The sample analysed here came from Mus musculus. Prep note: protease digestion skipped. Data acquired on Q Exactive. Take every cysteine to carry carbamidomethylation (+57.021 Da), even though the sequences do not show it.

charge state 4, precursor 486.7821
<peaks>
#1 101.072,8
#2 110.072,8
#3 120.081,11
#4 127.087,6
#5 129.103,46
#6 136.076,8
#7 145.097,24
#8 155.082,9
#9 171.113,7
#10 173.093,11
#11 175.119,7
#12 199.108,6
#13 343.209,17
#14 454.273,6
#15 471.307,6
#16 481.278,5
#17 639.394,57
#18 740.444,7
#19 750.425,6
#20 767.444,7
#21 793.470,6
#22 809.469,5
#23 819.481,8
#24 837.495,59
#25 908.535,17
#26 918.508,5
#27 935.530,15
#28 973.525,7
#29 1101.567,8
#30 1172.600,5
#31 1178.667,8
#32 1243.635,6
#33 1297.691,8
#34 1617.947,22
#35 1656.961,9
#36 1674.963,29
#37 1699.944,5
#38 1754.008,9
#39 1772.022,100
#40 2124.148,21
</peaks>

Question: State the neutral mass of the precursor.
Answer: It is 1943.099 Da, since (m/z − 1.00728) × 4 gives that value.

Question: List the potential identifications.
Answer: TAPGPTKLGNVAPTPAKPAR, probability 99%

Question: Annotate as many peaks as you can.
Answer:
145.097 a2+
155.082 b2-H2O+
171.113 LG internal
173.093 b2+
175.119 y1+
199.108 PT internal
343.209 y3+
471.307 y4+
481.278 PGPTK internal
639.394 y6+
740.444 y7+
819.481 y8-H2O+
837.495 y8+
908.535 y9+
1178.667 y12+
1617.947 y16+
1656.961 y17-H2O+
1674.963 y17+
1754.008 y18-H2O+
1772.022 y18+

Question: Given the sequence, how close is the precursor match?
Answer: Against the calculated m/z of 486.7811, the error is +2.1 ppm.